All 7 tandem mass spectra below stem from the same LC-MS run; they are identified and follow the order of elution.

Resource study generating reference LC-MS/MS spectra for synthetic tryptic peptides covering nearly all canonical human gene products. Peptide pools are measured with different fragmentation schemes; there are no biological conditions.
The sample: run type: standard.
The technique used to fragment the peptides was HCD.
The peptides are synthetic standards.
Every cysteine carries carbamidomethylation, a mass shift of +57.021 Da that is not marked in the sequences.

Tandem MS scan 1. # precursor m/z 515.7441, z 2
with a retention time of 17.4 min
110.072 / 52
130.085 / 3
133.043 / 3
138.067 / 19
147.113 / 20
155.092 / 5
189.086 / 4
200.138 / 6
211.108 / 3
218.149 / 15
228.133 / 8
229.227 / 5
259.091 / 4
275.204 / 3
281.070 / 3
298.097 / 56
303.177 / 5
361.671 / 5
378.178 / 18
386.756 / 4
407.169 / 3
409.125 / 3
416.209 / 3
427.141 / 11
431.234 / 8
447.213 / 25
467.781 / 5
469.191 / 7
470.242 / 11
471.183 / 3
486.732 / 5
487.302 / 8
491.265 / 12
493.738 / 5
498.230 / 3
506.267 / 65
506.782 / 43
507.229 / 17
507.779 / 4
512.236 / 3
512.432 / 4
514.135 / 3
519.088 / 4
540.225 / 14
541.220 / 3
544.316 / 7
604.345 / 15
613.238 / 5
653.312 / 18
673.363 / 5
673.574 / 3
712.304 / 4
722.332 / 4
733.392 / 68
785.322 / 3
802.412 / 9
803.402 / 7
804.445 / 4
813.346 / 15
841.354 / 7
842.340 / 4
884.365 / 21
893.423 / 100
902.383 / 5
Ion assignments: y1 +K (147.113); y2 +A (218.149); y3 +C (378.178); y4 +I (491.265); y5 +I (604.345); y6 +E (733.392); y7 +C (893.423); y7(2+) (447.213); b2 +HC (298.097); b3 +E (427.141); b4 +I (540.225); b5 +I (653.312); b6 +C (813.346); b6(2+) (407.169); b7 +A (884.365); y1-NH3 (130.085); y2-H2O (200.138); b3-H2O (409.125); precursor-NH3(2+) (507.229); imm(H) (110.072); imm(C(cam)) (133.043)
Best match: HCEIICAK
Certainty: near certain, 99%

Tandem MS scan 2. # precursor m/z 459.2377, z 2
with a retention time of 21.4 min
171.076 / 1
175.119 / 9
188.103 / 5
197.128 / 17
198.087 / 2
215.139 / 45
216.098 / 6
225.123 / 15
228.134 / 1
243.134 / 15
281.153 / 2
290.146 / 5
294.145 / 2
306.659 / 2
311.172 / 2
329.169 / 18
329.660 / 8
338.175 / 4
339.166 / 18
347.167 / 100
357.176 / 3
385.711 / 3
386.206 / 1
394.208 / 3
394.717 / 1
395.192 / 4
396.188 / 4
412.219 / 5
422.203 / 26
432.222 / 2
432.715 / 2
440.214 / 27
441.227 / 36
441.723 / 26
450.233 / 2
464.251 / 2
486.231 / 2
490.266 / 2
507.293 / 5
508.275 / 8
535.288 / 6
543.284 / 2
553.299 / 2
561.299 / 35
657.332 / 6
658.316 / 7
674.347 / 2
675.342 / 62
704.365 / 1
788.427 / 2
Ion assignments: y1 +R (175.119); y2 +D (290.146); y3 +G (347.167); y5 +TL (561.299); y5(2+) (281.153); y6 +N (675.342); y6(2+) (338.175); y7 +L (788.427); y7(2+) (394.717); b2 +EL (243.134); b3 +N (357.176); y5-H2O (543.284); y6-H2O (657.332); y6-NH3 (658.316); y6-H2O(2+) (329.169); y6-NH3(2+) (329.660); y7-H2O(2+) (385.711); y7-NH3(2+) (386.206); b2-H2O (225.123); b3-H2O (339.166); b4-H2O (440.214); b5-H2O (553.299); a2 (215.139); precursor-H2O(2+) (450.233); int NT-CO (188.103); int NT-H2O (198.087); int NT (216.098); int LN (228.134)
Best match: ELNTLGDR
Certainty: near certain, 99%

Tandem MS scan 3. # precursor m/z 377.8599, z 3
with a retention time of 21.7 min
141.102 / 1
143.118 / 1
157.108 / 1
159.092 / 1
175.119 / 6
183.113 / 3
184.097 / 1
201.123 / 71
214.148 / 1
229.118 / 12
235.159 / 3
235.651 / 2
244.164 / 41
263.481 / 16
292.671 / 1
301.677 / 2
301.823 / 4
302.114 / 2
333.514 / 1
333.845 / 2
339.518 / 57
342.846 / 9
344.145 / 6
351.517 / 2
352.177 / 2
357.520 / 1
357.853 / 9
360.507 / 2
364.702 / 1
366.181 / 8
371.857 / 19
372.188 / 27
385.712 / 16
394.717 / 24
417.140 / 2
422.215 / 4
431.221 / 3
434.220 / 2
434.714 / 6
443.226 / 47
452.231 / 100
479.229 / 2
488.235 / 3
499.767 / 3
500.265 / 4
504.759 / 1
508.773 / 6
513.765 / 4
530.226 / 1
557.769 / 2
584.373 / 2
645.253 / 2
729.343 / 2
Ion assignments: y1 +R (175.119); y3(2+) +RR (244.164); y4(2+) +D (301.677); y5(2+) +W (394.717); y5(3+) (263.481); y6(2+) +D (452.231); y6(3+) (301.823); y7(2+) +L (508.773); y7(3+) (339.518); b2 +DL (229.118); b3 +D (344.145); b4 +W (530.226); b5 +D (645.253); b7(2+) +RR (479.229); y1-H2O (157.108); y3-NH3(2+) (235.651); y4-H2O(2+) (292.671); y5-H2O(2+) (385.712); y6-H2O(2+) (443.226); y7-H2O(2+) (499.767); y7-NH3(2+) (500.265); a2 (201.123); precursor-H2O(3+) (371.857); precursor-NH3(3+) (372.188); int DW (302.114); int DWD (417.140); imm(W) (159.092)
Best match: DLDWDRRR
Certainty: near certain, 99%

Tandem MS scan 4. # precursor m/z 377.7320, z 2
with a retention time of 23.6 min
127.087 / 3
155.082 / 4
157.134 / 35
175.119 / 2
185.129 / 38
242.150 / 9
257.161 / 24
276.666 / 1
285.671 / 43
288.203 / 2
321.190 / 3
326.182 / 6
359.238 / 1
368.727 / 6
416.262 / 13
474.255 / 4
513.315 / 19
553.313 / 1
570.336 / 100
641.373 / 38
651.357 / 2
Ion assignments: y1 +R (175.119); y2 +L (288.203); y3 +A (359.238); y4 +G (416.262); y5 +P (513.315); y5(2+) (257.161); y6 +G (570.336); y6(2+) (285.671); y7 +A (641.373); y7(2+) (321.190); b2 +LA (185.129); b3 +G (242.150); y6-NH3 (553.313); a2 (157.134); precursor-H2O(2+) (368.727); int GP-CO (127.087); int GP (155.082)
Best match: LAGPGALR
Certainty: near certain, 99%

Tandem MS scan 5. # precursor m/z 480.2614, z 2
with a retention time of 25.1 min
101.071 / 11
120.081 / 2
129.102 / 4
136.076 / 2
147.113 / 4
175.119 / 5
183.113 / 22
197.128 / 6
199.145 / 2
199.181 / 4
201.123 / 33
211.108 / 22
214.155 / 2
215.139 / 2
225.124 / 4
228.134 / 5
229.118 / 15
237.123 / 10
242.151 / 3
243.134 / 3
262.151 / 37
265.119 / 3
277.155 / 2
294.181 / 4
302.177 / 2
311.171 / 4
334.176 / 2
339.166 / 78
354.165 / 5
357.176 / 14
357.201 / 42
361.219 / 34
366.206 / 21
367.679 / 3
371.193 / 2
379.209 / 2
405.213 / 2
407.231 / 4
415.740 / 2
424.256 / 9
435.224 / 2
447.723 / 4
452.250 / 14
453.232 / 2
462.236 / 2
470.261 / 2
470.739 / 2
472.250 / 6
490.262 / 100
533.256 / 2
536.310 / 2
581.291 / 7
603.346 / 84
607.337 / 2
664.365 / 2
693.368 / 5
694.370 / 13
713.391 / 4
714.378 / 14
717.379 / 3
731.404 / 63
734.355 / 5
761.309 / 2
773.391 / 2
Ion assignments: y1 +R (175.119); y2 +S (262.151); y3 +V (361.219); y4 +E (490.262); y5 +I (603.346); y5(2+) (302.177); y6 +Q (731.404); y6(2+) (366.206); y7(2+) +V (415.740); b2 +EV (229.118); b3 +Q (357.176); b4 +I (470.261); y4-H2O (472.250); y4-NH3(2+) (237.123); y6-H2O (713.391); y6-NH3 (714.378); y6-H2O(2+) (357.201); b2-H2O (211.108); b3-H2O (339.166); b4-H2O (452.250); b4-NH3 (453.232); b5-H2O (581.291); a2 (201.123); int QI-CO (214.155); int IE-CO (215.139); int IE-H2O (225.124); int VQ (228.134); int QI (242.151); int IE (243.134); int QIE (371.193); imm(Q) (101.071)
Best match: EVQIEVSR
Certainty: near certain, 99%

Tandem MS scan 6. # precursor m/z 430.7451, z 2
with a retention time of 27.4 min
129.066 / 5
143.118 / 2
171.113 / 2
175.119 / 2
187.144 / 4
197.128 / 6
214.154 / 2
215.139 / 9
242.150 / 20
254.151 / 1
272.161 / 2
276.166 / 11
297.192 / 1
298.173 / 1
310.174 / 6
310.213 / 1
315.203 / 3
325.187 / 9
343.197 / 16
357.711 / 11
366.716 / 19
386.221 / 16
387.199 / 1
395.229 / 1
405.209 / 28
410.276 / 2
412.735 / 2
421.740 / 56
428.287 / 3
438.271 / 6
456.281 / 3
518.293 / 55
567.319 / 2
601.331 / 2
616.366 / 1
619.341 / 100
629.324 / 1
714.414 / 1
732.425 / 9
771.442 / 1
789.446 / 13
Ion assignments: y1 +R (175.119); y2 +T (276.166); y3 +E (405.209); y4 +L (518.293); y5 +T (619.341); y5(2+) (310.174); y6 +L (732.425); y6(2+) (366.716); y7 +G (789.446); y7(2+) (395.229); b2 +AG (129.066); b3 +L (242.150); b4 +T (343.197); b5 +L (456.281); y3-H2O (387.199); y5-H2O (601.331); y6-H2O (714.414); y6-H2O(2+) (357.711); y7-H2O (771.442); y7-H2O(2+) (386.221); b4-H2O (325.187); b5-H2O (438.271); b6-H2O (567.319); a3 (214.154); a4 (315.203); a5 (428.287); precursor-H2O(2+) (421.740); int GL-CO (143.118); int GL (171.113); int LT-CO (187.144); int LT-H2O (197.128); int LT (215.139); int GLT-H2O (254.151); int GLT (272.161)
Best match: AGLTLETR
Certainty: near certain, 99%

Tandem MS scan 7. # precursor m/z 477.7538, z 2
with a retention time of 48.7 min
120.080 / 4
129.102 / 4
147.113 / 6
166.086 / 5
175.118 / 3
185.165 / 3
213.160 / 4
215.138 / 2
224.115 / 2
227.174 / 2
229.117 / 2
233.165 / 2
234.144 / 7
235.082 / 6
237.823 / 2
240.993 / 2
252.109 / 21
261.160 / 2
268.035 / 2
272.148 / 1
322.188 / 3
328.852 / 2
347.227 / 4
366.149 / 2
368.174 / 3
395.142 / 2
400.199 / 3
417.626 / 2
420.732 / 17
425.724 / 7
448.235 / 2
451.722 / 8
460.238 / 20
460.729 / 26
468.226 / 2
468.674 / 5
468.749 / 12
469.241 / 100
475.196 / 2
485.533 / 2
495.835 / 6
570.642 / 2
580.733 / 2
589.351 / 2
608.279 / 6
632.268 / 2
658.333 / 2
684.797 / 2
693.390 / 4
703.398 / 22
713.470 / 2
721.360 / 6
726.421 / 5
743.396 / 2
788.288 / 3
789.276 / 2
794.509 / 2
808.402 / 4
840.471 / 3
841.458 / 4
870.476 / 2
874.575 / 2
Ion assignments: y1 +K (147.113); y2 +S (234.144); y3 +L (347.227); y5 +LE (589.351); y6 +N (703.398); y7(2+) +H (420.732); b2 +NH (252.109); b3 +N (366.149); b5 +LE (608.279); b6 +L (721.360); b7 +S (808.402); y1-H2O (129.102); b2-NH3 (235.082); a2 (224.115); precursor-H2O(2+) (468.749); precursor-NH3(2+) (469.241)
Best match: NHNLELSK
Certainty: near certain, 98%